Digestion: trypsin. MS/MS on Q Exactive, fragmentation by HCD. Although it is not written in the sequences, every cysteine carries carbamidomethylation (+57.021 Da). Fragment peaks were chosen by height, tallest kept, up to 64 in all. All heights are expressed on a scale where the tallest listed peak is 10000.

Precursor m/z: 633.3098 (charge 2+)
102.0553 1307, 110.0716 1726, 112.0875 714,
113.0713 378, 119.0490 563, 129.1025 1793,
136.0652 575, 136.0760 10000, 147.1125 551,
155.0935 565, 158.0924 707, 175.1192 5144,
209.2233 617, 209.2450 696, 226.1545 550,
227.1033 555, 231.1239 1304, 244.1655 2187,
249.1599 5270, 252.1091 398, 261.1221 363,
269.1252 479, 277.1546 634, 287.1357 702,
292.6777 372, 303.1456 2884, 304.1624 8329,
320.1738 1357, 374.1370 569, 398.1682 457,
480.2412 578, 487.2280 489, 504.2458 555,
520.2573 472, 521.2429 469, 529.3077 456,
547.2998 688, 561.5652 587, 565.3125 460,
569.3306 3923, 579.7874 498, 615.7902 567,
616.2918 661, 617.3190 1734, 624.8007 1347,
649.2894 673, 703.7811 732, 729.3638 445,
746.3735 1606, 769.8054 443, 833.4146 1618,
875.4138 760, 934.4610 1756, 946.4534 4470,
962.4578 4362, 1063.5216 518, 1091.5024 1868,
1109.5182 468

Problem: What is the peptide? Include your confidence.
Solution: YRAEELAEER
Assignment confidence: almost certain, 99%

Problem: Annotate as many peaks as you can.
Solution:
m/z 175.1192: y1
m/z 304.1624: y2
m/z 504.2458: y4
m/z 617.3190: y5
m/z 746.3735: y6
m/z 875.4138: y7
m/z 946.4534: y8
m/z 320.1738: b2
m/z 520.2573: b4
m/z 649.2894: b5
m/z 833.4146: b7
m/z 962.4578: b8
m/z 1091.5024: b9
m/z 158.0924: y1-NH3
m/z 287.1357: y2-NH3
m/z 303.1456: b2-NH3
m/z 934.4610: a8
m/z 624.8007: precursor-NH3^2+
m/z 102.0553: imm. E
m/z 112.0875: imm. R-NH3
m/z 136.0760: imm. Y

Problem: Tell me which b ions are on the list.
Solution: b2, b4, b5, b7, b8 and b9.